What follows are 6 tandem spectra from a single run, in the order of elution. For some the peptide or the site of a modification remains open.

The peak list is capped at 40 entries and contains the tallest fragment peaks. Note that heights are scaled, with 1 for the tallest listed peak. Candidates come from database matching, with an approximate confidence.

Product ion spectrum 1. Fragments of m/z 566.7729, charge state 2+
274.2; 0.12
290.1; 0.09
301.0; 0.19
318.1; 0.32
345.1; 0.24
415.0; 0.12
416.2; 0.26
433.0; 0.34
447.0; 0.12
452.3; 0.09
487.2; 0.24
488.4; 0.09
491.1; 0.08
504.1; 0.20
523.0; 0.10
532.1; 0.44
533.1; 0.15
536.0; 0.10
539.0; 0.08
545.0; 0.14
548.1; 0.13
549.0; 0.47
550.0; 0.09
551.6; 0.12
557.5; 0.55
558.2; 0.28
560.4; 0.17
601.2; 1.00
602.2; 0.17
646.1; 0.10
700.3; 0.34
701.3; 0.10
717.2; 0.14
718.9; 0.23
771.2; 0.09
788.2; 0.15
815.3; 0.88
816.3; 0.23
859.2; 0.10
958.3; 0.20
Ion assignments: 601.2 is y6, 815.3 is y8, 557.5 is precursor-H2O++, 532.1 is b4, 700.3 is y7, 433.0 is b3, 318.1 is b2, 416.2 is y4, 487.2 is y5, 345.1 is y3, 816.3 is y8 M+1, 958.3 is b9, 504.1 is a4, 301.0 is y6++ or b2-NH3, 602.2 is y6 M+1, 788.2 is b7, 533.1 is b4 M+1, 717.2 is b6, 274.2 is y2, 415.0 is b3-H2O, 646.1 is b5, 701.3 is y7 M+1, 859.2 is b8, 771.2 is b7-NH3, 290.1 is a2, 488.4 is y5 M+1
Best hit: DW(ox)DVNAAAVR (confidence 75%); else something else (confidence 25%)

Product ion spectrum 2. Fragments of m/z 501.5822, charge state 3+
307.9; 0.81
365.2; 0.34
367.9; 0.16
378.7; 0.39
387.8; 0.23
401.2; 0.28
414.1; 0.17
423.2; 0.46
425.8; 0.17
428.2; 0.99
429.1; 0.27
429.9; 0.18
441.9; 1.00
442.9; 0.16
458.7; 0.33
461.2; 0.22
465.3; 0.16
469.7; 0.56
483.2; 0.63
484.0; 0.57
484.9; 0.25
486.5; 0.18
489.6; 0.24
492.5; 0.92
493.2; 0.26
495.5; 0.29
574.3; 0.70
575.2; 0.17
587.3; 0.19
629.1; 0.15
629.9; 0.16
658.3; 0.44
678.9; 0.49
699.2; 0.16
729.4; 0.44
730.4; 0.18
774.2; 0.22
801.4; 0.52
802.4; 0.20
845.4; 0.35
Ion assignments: 678.9 is b12++, 423.2 is b7++, 658.3 is y6, 729.4 is y7, 845.4 is b7, 365.2 is y7++, 458.7 is b8++, 495.5 is precursor-H2O+++, 387.8 is b6++, 774.2 is b6, 587.3 is y5, 730.4 is y7 M+1, 414.1 is b7-H2O++, 629.1 is b11++
Best hit: HM(ox)GW(ox)TEAADLIVK (confidence 55%); else H(ox)M(ox)GWTEAADLIVK (confidence 10%); else something else (confidence 35%)

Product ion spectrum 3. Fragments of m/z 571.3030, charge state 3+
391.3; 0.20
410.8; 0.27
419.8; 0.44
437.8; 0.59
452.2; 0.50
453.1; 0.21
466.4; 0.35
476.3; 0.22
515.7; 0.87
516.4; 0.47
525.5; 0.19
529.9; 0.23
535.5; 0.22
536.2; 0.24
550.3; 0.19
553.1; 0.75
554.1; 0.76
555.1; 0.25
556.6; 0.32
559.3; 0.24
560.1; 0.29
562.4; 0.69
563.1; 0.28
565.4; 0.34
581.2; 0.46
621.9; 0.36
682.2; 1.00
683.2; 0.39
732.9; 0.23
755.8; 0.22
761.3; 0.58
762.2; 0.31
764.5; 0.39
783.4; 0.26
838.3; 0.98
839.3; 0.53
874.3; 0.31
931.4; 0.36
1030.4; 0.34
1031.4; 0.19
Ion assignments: 682.2 is y6, 838.3 is y8, 515.7 is b10++, 437.8 is b8++, 761.3 is b7, 839.3 is y8 M+1, 452.2 is y4, 581.2 is y5, 419.8 is y8++, 764.5 is y14++, 683.2 is y6 M+1, 931.4 is b9, 621.9 is b12-H2O++, 466.4 is b9++, 1030.4 is b10, 565.4 is precursor-H2O+++, 762.2 is b7 M+1, 874.3 is b8, 563.1 is y5-H2O, 410.8 is y8-H2O++, 783.4 is b15++, 732.9 is b14++, 476.3 is y9++, 453.1 is y4 M+1, 391.3 is y7++, 1031.4 is b10 M+1
Best hit: ALLNSM(diox)VIGVTEGFTK (confidence 85%); else something else (confidence 15%)
Residues whose order the peaks leave open: A1-L2, L3-V7, G13-F14

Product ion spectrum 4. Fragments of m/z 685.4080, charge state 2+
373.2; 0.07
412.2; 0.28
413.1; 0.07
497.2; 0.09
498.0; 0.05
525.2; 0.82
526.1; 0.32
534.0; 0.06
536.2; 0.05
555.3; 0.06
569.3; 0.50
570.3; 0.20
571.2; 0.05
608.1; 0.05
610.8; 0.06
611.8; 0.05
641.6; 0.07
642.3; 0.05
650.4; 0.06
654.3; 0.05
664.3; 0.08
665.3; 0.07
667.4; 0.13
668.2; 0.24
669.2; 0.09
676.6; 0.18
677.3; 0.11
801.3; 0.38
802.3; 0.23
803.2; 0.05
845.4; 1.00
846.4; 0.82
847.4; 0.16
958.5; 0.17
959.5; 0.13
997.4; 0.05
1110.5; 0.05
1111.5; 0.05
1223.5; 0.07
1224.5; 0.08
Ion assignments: 845.4 is y7, 525.2 is b5, 569.3 is y5, 801.3 is b7, 526.1 is b5 M+1, 412.2 is b4, 802.3 is b7 M+1, 570.3 is y5 M+1, 676.6 is precursor-H2O++, 958.5 is y8, 959.5 is y8 M+1, 677.3 is precursor-NH3++, 497.2 is a5, 664.3 is y6-H2O, 413.1 is b4 M+1, 1223.5 is b11, 373.2 is y3, 1110.5 is b10, 997.4 is b9
Best hit: (+26)-GAEQIYIPVLIK (confidence 90%)
Residues whose order the peaks leave open: G1-Q4, Y6-I7, P8-V9

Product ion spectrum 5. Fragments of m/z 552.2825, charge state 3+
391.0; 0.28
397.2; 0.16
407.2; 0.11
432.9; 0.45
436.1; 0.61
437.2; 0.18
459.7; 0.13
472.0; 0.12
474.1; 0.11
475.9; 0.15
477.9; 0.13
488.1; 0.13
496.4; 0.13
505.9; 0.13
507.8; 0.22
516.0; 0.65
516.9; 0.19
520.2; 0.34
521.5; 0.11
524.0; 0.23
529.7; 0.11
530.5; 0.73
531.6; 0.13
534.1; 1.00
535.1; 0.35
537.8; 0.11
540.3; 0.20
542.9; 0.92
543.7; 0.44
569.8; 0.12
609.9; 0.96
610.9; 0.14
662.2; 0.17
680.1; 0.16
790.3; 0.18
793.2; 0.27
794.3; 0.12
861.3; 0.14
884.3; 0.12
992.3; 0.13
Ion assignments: 609.9 is b12++, 436.1 is y3, 432.9 is b9++, 793.2 is b8, 790.3 is y6, 437.2 is y3 M+1, 662.2 is y5, 680.1 is b7, 397.2 is b8++, 861.3 is y7, 992.3 is b10, 794.3 is b8 M+1
Best hit: M(ox)LGGAYAIAQLLC(cam)EK at M+1 (confidence 70%); else something else (confidence 30%)

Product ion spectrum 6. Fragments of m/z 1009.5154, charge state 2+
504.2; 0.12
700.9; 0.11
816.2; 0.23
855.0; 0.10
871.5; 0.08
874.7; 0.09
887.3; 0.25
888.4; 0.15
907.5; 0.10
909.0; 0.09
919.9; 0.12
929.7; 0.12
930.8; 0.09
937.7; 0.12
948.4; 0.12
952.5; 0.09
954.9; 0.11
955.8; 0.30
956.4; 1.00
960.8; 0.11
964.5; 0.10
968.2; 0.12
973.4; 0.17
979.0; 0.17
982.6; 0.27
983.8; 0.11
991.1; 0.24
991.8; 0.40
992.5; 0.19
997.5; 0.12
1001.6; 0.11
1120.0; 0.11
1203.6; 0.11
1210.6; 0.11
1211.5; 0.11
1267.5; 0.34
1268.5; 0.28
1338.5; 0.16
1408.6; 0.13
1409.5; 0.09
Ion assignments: no assignments
Best hit: unknown

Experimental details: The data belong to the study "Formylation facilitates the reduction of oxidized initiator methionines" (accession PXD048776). Sample origin: Escherichia coli. The study asks how formylation or acetylation of initiator methionines affects their oxidation and their enzymatic reduction by methionine sulfoxide reductases. These two runs appear to be in vitro assays of a formylated MobB N-terminal substrate reduced by MsrA or by MsrB. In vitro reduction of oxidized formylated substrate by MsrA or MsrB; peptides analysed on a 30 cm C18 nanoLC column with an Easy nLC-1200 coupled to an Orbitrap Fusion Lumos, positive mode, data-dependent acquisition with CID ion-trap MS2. Sample conditions: method: C18 nanoLC, Orbitrap Fusion Lumos, positive mode, DDA CID. Peptides were produced with trypsin as the protease. Method used for fragmentation: CID. Fragments were measured at unit resolution, so match them within 0.5 m/z.